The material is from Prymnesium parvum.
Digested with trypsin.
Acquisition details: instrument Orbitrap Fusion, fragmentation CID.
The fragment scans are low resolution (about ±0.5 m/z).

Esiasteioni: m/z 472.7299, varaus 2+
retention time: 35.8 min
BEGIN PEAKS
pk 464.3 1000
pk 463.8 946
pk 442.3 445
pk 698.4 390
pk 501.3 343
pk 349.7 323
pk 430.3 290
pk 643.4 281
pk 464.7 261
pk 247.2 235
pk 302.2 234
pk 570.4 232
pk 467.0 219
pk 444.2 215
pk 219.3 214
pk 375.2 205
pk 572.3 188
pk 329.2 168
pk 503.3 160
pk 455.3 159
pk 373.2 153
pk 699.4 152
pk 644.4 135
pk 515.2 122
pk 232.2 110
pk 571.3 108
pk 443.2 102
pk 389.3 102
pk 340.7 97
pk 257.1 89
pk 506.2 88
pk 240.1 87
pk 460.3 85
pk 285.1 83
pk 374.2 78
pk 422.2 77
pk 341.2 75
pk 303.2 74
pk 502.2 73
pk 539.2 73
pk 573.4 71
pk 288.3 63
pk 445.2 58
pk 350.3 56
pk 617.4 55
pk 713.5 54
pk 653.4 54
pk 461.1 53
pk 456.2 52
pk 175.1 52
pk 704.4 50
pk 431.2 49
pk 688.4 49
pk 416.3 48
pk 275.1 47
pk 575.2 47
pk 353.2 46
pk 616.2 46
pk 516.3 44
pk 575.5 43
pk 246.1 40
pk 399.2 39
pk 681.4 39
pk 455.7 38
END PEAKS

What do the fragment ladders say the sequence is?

The precursor is at m/z 472.7299, its charge is 2+, and its neutral mass is 943.445 Da.

From the C-terminus, the y series, with water plus one proton (19.018) as its origin:
y1 175.1: +156.1 = R
y2 232.2: +57.1 = G
y3 329.2: +97.0 = P
y4 430.3: +101.1 = T
y5 501.3: +71.0 = A
y6 572.3: +71.0 = A
y7 643.4: +71.1 = A
Gap from the last y ion to MH+: 301.1 = a mass that would fit D + W

b-ion ladder, read starting at the N-terminus, from a single proton (1.007):
b2 302.2: +301.2 = a mass that would fit D + W
b3 373.2: +71.0 = A
b4 444.2: +71.0 = A
b5 515.2: +71.0 = A

Together the steps give (301.2 Da)AAATPGR, with each open stretch written as its mass.

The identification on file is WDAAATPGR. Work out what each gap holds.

- WD: calculated 301.106, observed 301.2
Whole peptide: calculated 943.451 Da, measured 943.445.

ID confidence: 99%
Assigned peaks: y1 175.1 | y2 232.2 | b2 302.2 | y3 329.2 | b3 373.2 | y4 430.3 | y4 isotope 431.2 | b4 444.2 | b4 isotope 445.2 | parent-H2O^2 463.8 | y5 501.3 | y5 isotope 502.2 | b5 515.2 | b5 isotope 516.3 | y6 572.3 | y6 isotope 573.4 | y7 643.4 | y7 isotope 644.4